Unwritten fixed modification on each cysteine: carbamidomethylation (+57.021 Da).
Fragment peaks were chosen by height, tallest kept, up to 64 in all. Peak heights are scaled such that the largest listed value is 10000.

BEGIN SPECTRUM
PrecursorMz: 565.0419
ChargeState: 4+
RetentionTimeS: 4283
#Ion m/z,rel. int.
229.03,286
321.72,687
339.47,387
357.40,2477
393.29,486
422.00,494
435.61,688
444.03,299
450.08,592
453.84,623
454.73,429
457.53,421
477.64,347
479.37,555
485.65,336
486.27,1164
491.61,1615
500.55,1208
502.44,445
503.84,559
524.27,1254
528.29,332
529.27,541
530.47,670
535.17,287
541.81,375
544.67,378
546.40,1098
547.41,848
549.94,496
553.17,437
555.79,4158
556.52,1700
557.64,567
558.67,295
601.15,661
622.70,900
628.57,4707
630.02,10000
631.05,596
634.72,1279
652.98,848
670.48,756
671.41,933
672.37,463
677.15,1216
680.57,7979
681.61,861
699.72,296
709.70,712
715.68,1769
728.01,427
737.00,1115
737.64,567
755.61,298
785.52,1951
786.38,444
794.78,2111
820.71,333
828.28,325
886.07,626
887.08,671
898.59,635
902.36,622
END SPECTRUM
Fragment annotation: 357.40 [y3 or b3], 486.27 [b4], 500.55 [b9²⁺], 628.57 [y17-H2O³⁺ or b17-H2O³⁺], 630.02 [y11²⁺], 634.72 [y17³⁺ or b17³⁺], 670.48 [b6], 677.15 [y18³⁺], 680.57 [y12²⁺], 715.68 [y19³⁺], 737.00 [y13²⁺], 785.52 [b7], 786.38 [b7 13C], 794.78 [y14²⁺], 898.59 [b8]
Candidates, best first:
1. IDKEALDLTGDEDLEKDPIK: 0.99
Mods: none; Calculated monoisotopic mass: 2256.1373 Da; Matched intensity: 54%; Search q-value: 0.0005; Protein: 20S rRNA accumulation protein 4 (TSR4, P25040); Residues: 262-281; Protein's organism: Saccharomyces cerevisiae; Observed mass: 2256.138 Da; Order not shown by the fragments: K3-E4, A5-L6, G10-K20

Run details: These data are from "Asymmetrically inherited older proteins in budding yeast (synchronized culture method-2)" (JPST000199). Sample source (organism): Saccharomyces cerevisiae. The study seeks yeast proteins whose older copies are preferentially retained by mother cells at division, which may contribute to replicative aging. Virgin G1 cells were grown through one synchronized cycle while newly synthesized proteins were labelled with stable-isotope amino acids; mother and daughter cells were then separated and their proteomes analysed in three datasets, each fractionated. Virgin G1 cells cell-surface biotinylated, one synchronized cycle with stable-isotope amino acid labelling of new proteins; mothers and daughters separated; proteins fractionated (24 fractions) and analysed by LC-MS/MS on LTQ Orbitrap. Conditions of this sample: run type: fraction series; material: mother cells; time: one synchronized cell cycle from virgin G1 cells; fraction: 2. Digestion: trypsin. MS used: LTQ Orbitrap. Low-resolution MS/MS; allow 0.5 m/z on fragment masses.